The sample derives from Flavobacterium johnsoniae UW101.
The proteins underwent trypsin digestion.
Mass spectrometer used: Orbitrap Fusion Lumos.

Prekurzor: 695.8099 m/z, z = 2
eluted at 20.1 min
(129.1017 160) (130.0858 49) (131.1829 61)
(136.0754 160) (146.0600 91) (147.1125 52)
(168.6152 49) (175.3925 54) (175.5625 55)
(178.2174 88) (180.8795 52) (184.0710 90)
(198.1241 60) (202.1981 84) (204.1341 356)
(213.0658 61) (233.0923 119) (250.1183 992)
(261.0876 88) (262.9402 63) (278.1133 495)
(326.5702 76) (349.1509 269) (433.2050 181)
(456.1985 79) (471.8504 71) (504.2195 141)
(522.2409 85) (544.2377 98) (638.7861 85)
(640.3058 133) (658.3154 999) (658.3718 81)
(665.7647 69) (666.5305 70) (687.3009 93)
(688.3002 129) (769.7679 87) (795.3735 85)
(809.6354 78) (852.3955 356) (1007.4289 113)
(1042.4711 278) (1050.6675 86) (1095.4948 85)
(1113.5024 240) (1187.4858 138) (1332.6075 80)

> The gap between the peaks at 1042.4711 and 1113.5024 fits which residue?
The match is alanine (A): gap 71.0313, residue mass 71.0371.

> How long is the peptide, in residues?
Residues: 13.

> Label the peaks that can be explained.
658.3154 -> y7 | 250.1183 -> a2 | 278.1133 -> b2 | 852.3955 -> y9 | 204.1341 -> y2 | 1042.4711 -> y10 | 349.1509 -> b3 | 1113.5024 -> y11 | 433.2050 -> y5 | 136.0754 -> imm(Y) | 129.1017 -> y1-H2O | 1187.4858 -> b11 | 640.3058 -> y7-H2O | 544.2377 -> y6-NH3 | 687.3009 -> precursor-NH3++ | 261.0876 -> b2-NH3 | 795.3735 -> y8 | 638.7861 -> y12++ | 1095.4948 -> y11-H2O | 456.1985 -> int AW(+3.99)GH | 147.1125 -> y1 | 130.0858 -> y1-NH3

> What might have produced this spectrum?
1. NYAW(+3.99)GHPQGGDGK - 0.90

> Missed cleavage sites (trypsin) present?
No site was missed.